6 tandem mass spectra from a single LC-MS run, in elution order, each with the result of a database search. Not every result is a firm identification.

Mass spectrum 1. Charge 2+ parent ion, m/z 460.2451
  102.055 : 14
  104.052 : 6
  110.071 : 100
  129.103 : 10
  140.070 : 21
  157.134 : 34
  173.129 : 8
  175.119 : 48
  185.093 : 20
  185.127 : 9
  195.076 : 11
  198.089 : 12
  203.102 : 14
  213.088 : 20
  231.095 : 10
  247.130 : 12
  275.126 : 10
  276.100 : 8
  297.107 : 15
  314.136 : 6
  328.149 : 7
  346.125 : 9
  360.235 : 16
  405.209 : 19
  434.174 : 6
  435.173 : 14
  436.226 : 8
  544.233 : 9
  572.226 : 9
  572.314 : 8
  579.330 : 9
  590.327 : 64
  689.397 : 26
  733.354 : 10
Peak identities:
175.119 y1 +R
360.235 y3 +GK
590.327 y5 +ET
689.397 y6 +V
231.095 b2 +ET
572.314 y5-H2O
213.088 b2-H2O
102.055 a1
203.102 a2
Peptide candidates:
1) ETVETGKR 98%
Mods: none | Measured neutral mass: 918.476 Da | Termini: one end was not made by the enzyme | Order not fixed by the main ion series: E1-T2, E4-T5, G6-K7

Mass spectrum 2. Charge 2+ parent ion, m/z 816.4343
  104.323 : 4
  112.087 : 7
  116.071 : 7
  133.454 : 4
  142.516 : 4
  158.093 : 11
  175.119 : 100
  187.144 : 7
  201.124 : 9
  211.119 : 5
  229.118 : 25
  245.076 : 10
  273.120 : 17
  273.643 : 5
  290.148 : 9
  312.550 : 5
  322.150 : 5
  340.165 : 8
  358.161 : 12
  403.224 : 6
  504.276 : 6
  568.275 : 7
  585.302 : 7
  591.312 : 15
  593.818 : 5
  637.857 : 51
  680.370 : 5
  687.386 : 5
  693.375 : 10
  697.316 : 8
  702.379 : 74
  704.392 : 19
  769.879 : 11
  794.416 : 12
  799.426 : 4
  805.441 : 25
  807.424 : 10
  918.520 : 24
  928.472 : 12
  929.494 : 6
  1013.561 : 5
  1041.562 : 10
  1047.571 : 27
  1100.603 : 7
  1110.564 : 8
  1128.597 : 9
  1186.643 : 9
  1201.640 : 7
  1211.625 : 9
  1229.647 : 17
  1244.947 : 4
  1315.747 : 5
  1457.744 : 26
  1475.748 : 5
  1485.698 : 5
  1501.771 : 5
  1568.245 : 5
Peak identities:
175.119 y1 +R
290.148 y2 +D
403.224 y3 +I
504.276 y4 +T
591.312 y5 +S
704.392 y6 +L
805.441 y7 +T
918.520 y8 +L
1047.571 y9 +E
637.857 y11^2 +AR
702.379 y12^2 +E
229.118 b2 +LD
358.161 b3 +E
585.302 b5 +AR
928.472 b8 +ELT
1041.562 b9 +L
1128.597 b10 +S
1229.647 b11 +T
1457.744 b13 +ID
158.093 y1-NH3
273.120 y2-NH3
1186.643 y10-NH3
593.818 y10-NH3^2
693.375 y12-H2O^2
1501.771 y13-NH3
568.275 b5-NH3
697.316 b6-NH3
1110.564 b10-H2O
1211.625 b11-H2O
201.124 a2
1013.561 a9
1201.640 a11
807.424 precursor-H2O^2
245.076 int DE
112.087 immonium R-NH3
Peptide candidates:
1) LDEARELTLSTIDR 99%
Mods: none | Measured neutral mass: 1630.854 Da | Termini: one end was not made by the enzyme | Order not fixed by the main ion series: L1-D2, A4-R5

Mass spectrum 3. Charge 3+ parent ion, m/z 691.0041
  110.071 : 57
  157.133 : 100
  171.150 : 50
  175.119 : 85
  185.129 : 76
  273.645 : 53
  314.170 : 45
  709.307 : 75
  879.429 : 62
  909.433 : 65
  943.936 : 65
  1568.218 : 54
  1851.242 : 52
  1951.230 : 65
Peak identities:
175.119 y1 +R
709.307 y5
909.433 y7 +TV
879.429 y14^2
943.936 y15^2 +E
185.129 b2 +LA
314.170 b3 +E
157.133 a2
Peptide candidates:
1) LAELTERDYATVEEFER 90%
Mods: none | Measured neutral mass: 2069.990 Da | Termini: one end was not made by the enzyme | Order not fixed by the main ion series: L1-A2, L4-A10, T11-V12, E13-E16

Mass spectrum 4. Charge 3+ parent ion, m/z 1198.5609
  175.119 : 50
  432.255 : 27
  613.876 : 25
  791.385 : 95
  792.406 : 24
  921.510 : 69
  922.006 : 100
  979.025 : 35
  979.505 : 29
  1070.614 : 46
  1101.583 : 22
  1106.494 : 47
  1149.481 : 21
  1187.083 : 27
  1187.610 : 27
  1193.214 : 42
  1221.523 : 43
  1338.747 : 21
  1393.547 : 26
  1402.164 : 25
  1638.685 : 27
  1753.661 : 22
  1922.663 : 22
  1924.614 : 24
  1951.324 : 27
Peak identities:
175.119 y1 +R
432.255 y4 +SVA
1070.614 y10
921.510 y18^2
979.025 y19^2 +D
1187.083 y23^2
1402.164 y27^2
791.385 b6
1106.494 b9 +AED
1221.523 b10 +D
1338.747 y12-NH3
922.006 y18^2 iso1
Peptide candidates:
1) RVFW[+15.9949]ADAEDDGDEDDSSAAGIERPLVVTESVAR 35%
Measured neutral mass: 3592.661 Da

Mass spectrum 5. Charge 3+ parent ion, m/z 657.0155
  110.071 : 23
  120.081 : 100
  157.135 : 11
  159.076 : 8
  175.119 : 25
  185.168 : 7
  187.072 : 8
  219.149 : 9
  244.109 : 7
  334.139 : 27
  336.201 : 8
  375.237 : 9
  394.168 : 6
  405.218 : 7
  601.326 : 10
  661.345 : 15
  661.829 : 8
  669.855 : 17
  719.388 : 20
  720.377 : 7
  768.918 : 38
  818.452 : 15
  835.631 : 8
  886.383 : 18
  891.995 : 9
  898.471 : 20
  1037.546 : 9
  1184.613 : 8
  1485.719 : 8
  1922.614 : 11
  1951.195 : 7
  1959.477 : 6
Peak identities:
175.119 y1 +R
375.237 y3 +IS
898.471 y8
601.326 y10^2 +FR
669.855 y11^2 +H
719.388 y12^2 +V
768.918 y13^2 +V
818.452 y14^2 +V
891.995 y15^2 +F
187.072 b2 +AD
334.139 b3 +F
1037.546 y9-NH3
1184.613 y10-NH3
661.345 y11-NH3^2
159.076 a2
110.071 immonium H
120.081 immonium F
Peptide candidates:
1) ADFVVVHFRPTLD[-18.0106]DISR 35%
2) ADFVVVHFRPTLDD[-18.0106]ISR 35%
3) ADFVVVHFRPT[-18.0106]LDDISR 15%
Measured neutral mass: 1968.025 Da

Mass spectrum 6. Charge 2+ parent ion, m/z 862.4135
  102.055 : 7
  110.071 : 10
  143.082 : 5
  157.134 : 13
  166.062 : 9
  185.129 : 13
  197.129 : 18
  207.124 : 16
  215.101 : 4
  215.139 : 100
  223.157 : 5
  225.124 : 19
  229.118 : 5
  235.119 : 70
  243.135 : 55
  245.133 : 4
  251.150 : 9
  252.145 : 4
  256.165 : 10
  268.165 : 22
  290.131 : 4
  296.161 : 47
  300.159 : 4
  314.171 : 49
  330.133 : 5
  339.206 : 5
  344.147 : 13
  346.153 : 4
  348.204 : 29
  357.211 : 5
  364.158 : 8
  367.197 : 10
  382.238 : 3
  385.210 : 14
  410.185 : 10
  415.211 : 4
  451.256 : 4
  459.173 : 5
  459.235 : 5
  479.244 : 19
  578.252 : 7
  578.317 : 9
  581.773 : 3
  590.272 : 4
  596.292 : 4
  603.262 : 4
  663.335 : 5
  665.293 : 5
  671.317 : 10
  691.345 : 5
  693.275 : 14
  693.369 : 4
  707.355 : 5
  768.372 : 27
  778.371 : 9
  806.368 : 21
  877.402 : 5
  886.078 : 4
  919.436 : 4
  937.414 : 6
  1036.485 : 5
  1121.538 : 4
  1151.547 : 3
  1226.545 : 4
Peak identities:
290.131 y3 +VDG
671.317 y6 +HLM
768.372 y7 +P
1226.545 y11
243.135 b2 +EL
314.171 b3 +A
385.210 b4 +A
225.124 b2-H2O
296.161 b3-H2O
367.197 b4-H2O
102.055 a1
215.139 a2
357.211 a4
143.082 int AA
157.134 int LA-CO
185.129 int LA
207.124 int PH-CO
215.101 int DV
223.157 int HL-CO
229.118 int ID
235.119 int PH
245.133 int LM
251.150 int HL
256.165 int LAA
344.147 int IDD
348.204 int PHL
459.173 int DDVE
479.244 int PHLM
578.317 int PHLMV
110.071 immonium H
Peptide candidates:
1) ELAAIDDVEPHLMVDG 85%
Mods: none | Measured neutral mass: 1722.812 Da | Termini: one end was not made by the enzyme | Order not fixed by the main ion series: E1-L2, D6-E9, H11-M13, V14-G16

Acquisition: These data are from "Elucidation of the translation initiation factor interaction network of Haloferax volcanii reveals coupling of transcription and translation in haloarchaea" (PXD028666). Species of origin: Haloferax volcanii. Protein cleavage by trypsin. Fragment spectra were generated by HCD and measured on LTQ Orbitrap Velos.